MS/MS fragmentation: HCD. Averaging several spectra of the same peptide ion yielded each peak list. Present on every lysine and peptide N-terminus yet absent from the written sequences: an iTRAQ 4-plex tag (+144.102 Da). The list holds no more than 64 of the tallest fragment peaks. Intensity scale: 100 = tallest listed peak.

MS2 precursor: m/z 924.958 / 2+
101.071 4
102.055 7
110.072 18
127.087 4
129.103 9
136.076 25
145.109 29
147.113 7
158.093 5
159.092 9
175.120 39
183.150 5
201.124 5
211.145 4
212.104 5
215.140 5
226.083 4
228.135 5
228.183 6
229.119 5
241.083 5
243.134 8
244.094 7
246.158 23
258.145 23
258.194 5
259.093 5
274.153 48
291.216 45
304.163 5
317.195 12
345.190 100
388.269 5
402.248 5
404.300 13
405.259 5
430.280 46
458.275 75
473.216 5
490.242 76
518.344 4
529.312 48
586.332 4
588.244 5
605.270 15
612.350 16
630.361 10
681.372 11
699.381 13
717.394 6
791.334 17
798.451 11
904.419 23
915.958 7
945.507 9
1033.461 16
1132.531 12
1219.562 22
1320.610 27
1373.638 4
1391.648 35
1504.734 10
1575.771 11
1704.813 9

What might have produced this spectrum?
1) EAIATSVELGEDWER (0.99)

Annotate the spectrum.
102.055,immonium E
145.109,intact tag
158.093,y1-NH3
159.092,immonium W
175.120,y1
201.124,int VE-CO
215.140,int EL-CO
229.119,int VE
243.134,int EL
246.158,a1
274.153,b1
304.163,y2
317.195,a2
345.190,b2
430.280,a3
458.275,b3
473.216,y3-NH3
490.242,y3
529.312,b4
588.244,y4-NH3
605.270,y4
612.350,b5-H2O
630.361,b5
699.381,b6-H2O
717.394,b6
791.334,y6
798.451,b7-H2O
904.419,y7
915.958,prec-H2O++
945.507,b8
1033.461,y8
1132.531,y9
1219.562,y10
1320.610,y11
1373.638,y12-H2O
1391.648,y12
1504.734,y13
1575.771,y14

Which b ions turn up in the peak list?
b1, b2, b3, b4, b5, b6 and b8.

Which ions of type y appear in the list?
y1, y2, y3, y4, y6, y7, y8, y9, y10, y11, y12, y13 and y14.